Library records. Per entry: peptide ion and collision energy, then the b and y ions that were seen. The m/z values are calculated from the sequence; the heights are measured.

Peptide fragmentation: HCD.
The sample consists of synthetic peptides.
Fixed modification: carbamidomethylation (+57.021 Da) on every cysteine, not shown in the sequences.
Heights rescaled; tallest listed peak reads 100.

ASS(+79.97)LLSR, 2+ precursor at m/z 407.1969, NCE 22
m/z=159.0764 | relInt=70 | ann=b2; m/z=175.1190 | relInt=13 | ann=y1; m/z=262.1510 | relInt=7 | ann=y2
m/z=328.1624 | relInt=19 | ann=y5++; m/z=371.6784 | relInt=32 | ann=y6++; m/z=375.2350 | relInt=2 | ann=y3
m/z=655.3174 | relInt=100 | ann=y5; m/z=742.3495 | relInt=30 | ann=y6

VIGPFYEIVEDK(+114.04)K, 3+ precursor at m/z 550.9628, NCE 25
m/z=147.1128 | relInt=3 | ann=y1; m/z=195.1290 | relInt=1 | ann=y2++; m/z=213.1598 | relInt=23 | ann=b2
m/z=270.1812 | relInt=3 | ann=b3; m/z=317.1638 | relInt=2 | ann=y4++; m/z=366.6980 | relInt=11 | ann=y5++
m/z=389.2507 | relInt=8 | ann=y2; m/z=423.2400 | relInt=4 | ann=y6++; m/z=504.2776 | relInt=18 | ann=y3
m/z=514.3024 | relInt=6 | ann=b5; m/z=569.2930 | relInt=2 | ann=y8++; m/z=633.3203 | relInt=54 | ann=y4
m/z=677.3657 | relInt=9 | ann=b6; m/z=691.3535 | relInt=16 | ann=y10++; m/z=719.8643 | relInt=100 | ann=y11++
m/z=732.3887 | relInt=51 | ann=y5; m/z=776.4063 | relInt=17 | ann=y12++; m/z=806.4083 | relInt=40 | ann=b7
m/z=845.4727 | relInt=17 | ann=y6; m/z=919.4924 | relInt=22 | ann=b8; m/z=974.5153 | relInt=9 | ann=y7
m/z=1018.5608 | relInt=2 | ann=b9; m/z=1137.5786 | relInt=8 | ann=y8

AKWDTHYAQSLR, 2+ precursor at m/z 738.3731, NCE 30
m/z=175.1190 | relInt=13 | ann=y1; m/z=200.1394 | relInt=32 | ann=b2; m/z=288.2030 | relInt=2 | ann=y2
m/z=375.2350 | relInt=9 | ann=y3; m/z=386.2187 | relInt=15 | ann=b3; m/z=437.7301 | relInt=11 | ann=y7++
m/z=488.2540 | relInt=21 | ann=y8++; m/z=501.2456 | relInt=17 | ann=b4; m/z=503.2936 | relInt=10 | ann=y4
m/z=545.7675 | relInt=12 | ann=y9++; m/z=574.3307 | relInt=37 | ann=y5; m/z=602.2933 | relInt=5 | ann=b5
m/z=638.8071 | relInt=100 | ann=y10++; m/z=702.8546 | relInt=31 | ann=y11++; m/z=737.3940 | relInt=56 | ann=y6
m/z=739.3522 | relInt=17 | ann=b6; m/z=874.4530 | relInt=46 | ann=y7; m/z=902.4155 | relInt=10 | ann=b7
m/z=973.4526 | relInt=2 | ann=b8; m/z=975.5007 | relInt=50 | ann=y8; m/z=1090.5276 | relInt=55 | ann=y9
m/z=1101.5112 | relInt=5 | ann=b9; m/z=1276.6069 | relInt=41 | ann=y10

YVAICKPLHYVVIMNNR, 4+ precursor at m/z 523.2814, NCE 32
m/z=175.1190 | relInt=9 | ann=y1; m/z=263.1390 | relInt=44 | ann=b2; m/z=267.6263 | relInt=4 | ann=y4++
m/z=289.1619 | relInt=6 | ann=y2; m/z=324.1683 | relInt=3 | ann=y5++; m/z=334.1761 | relInt=23 | ann=b3
m/z=361.5320 | relInt=2 | ann=b9+++; m/z=403.2048 | relInt=56 | ann=y3; m/z=415.8865 | relInt=5 | ann=b10+++
m/z=447.2602 | relInt=6 | ann=b4; m/z=448.9093 | relInt=2 | ann=b11+++; m/z=534.2453 | relInt=100 | ann=y4
m/z=541.7944 | relInt=35 | ann=b9++; m/z=548.6218 | relInt=3 | ann=y13+++; m/z=573.2979 | relInt=8 | ann=y9++
m/z=586.3165 | relInt=4 | ann=y14+++; m/z=607.2908 | relInt=2 | ann=b5; m/z=609.9955 | relInt=11 | ann=y15+++
m/z=623.3260 | relInt=24 | ann=b10++; m/z=643.0183 | relInt=4 | ann=y16+++; m/z=647.3293 | relInt=65 | ann=y5
m/z=672.8603 | relInt=24 | ann=b11++; m/z=678.3663 | relInt=16 | ann=y11++; m/z=722.3945 | relInt=15 | ann=b12++
m/z=735.3858 | relInt=1 | ann=b6; m/z=742.4138 | relInt=12 | ann=y12++; m/z=746.3978 | relInt=58 | ann=y6
m/z=778.9365 | relInt=2 | ann=b13++; m/z=822.4291 | relInt=25 | ann=y13++; m/z=844.4568 | relInt=2 | ann=b14++
m/z=845.4662 | relInt=23 | ann=y7; m/z=878.9711 | relInt=4 | ann=y14++; m/z=914.4897 | relInt=1 | ann=y15++
m/z=945.5226 | relInt=1 | ann=b8; m/z=1008.5295 | relInt=13 | ann=y8; m/z=1082.5815 | relInt=10 | ann=b9
m/z=1145.5884 | relInt=2 | ann=y9; m/z=1355.7252 | relInt=3 | ann=y11